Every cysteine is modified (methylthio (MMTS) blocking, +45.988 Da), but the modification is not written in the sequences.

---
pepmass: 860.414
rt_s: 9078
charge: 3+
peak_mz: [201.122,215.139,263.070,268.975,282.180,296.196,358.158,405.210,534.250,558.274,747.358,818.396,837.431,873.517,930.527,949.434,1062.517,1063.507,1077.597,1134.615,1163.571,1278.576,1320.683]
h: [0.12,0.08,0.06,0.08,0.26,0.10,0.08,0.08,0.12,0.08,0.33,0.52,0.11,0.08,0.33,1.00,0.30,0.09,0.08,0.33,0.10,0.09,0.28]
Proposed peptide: VTIEDPSIVAEM(+15.99)DTIMANVETER
Estimated probability: 0.90
Mods: oxidation on M12
Calculated mass: 2578.2142 Da
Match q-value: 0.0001
Protein: High-affinity glucose transporter HXT2 (HXT2, P23585)
Location: 273-295
Neutral mass: 2578.220 Da
Residues the ladder does not order: V1-T2, I3-D5, P6-D13, N18-V19, T21-R23
Matched peaks: y3 +TER = 405.210, y4 +E = 534.250, y6 +NV = 747.358, y7 +A = 818.396, y8 +M = 949.434, y9 +I = 1062.517, y10 +T = 1163.571, b2 +VT = 201.122, b5 +IED = 558.274, b3-H2O = 296.196, b8-H2O = 837.431, internal-TI = 215.139, internal-M(+15.99)D = 263.070, internal-IED = 358.158

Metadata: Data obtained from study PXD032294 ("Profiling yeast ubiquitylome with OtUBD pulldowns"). Sample origin: Saccharomyces cerevisiae. Recorded for this sample: material: whole cell lysate, affinity pulldown eluate; medium: YPD; time: mid-exponential phase. The proteins were cleaved with trypsin. Data were collected on Q Exactive.